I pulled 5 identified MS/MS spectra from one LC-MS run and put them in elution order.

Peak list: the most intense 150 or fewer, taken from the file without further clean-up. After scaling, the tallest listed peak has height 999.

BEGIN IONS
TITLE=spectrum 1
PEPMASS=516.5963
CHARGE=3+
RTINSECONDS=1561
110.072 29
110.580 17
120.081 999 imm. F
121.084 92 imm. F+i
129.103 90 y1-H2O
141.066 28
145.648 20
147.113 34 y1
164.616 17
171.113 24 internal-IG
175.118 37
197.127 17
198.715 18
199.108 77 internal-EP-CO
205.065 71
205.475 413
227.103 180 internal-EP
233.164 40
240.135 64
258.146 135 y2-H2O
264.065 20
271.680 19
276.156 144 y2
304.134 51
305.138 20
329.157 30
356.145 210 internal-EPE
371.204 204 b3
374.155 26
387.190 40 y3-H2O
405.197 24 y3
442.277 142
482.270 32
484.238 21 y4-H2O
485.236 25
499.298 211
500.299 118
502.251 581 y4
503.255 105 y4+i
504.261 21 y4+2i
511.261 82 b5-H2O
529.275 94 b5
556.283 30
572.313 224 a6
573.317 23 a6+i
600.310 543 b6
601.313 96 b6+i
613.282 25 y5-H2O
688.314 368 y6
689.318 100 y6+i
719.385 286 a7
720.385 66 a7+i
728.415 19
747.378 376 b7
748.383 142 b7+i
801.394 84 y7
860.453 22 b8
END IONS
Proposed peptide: RVDGTAFIGEPEEK, probability 99%

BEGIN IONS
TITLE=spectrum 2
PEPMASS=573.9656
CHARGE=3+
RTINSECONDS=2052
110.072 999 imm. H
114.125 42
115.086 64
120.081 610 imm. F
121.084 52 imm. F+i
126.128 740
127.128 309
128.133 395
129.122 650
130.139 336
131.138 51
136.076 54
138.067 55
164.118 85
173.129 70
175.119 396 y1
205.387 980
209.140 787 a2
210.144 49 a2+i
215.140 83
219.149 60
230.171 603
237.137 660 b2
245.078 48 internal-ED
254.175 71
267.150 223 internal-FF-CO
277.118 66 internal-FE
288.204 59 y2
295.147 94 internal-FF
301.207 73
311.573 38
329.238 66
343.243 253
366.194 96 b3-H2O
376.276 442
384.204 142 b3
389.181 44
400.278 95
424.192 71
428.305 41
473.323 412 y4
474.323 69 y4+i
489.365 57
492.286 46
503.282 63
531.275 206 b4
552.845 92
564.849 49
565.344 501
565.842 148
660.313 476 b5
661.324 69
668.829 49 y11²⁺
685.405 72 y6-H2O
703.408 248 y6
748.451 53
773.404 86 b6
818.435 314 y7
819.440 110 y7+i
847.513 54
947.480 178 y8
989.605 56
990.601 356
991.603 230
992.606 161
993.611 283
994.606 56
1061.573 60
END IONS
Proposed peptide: HVFFELEDETGKIR, probability 99%

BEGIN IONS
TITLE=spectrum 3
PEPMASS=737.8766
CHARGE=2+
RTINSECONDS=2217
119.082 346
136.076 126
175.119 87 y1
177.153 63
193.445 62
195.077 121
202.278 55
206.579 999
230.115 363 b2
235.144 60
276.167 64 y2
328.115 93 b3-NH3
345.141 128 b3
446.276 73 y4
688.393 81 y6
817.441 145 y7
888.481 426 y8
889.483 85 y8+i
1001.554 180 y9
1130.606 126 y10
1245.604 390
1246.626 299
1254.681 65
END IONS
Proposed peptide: TQDELAEELGITR, probability 99%

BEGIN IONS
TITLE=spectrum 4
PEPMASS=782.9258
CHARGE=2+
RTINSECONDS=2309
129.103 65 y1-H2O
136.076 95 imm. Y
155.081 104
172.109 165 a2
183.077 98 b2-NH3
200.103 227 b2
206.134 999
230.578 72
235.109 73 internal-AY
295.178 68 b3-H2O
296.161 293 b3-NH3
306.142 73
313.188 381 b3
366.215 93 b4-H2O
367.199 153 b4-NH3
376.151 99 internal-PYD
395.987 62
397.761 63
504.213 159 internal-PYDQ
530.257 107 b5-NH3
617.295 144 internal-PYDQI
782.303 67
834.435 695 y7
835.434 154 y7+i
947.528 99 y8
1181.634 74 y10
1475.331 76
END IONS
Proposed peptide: QALAYAIPYDQIAK, probability 90%

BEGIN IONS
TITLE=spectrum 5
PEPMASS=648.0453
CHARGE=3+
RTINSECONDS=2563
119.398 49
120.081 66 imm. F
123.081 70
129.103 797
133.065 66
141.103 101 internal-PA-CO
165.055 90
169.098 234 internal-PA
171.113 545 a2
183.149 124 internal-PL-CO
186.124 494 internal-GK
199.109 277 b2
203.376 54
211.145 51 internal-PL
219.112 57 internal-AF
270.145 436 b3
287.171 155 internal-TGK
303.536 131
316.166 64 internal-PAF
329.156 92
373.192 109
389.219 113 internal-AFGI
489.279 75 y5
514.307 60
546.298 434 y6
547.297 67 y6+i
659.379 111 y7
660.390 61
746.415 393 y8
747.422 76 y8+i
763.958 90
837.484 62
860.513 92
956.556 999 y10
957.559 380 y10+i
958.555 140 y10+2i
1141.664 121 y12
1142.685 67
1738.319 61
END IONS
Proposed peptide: TPAFGIITGKPLSIGGSLGR, probability 90%

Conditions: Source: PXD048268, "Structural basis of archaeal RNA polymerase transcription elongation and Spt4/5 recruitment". The material is from Pyrococcus furiosus. Experimental condition: material: His-tag affinity eluate from cell lysate; genotype: His-tagged rpoD (RNA polymerase subunit D); treatment: pulldown bait: His-tagged RNA polymerase; time: 12 hours growth; medium: half-strength SME with yeast extract, peptone, pyruvate; setting: 95 °C, anaerobic. Proteolysis: trypsin. The instrument in this experiment was Q Exactive HF.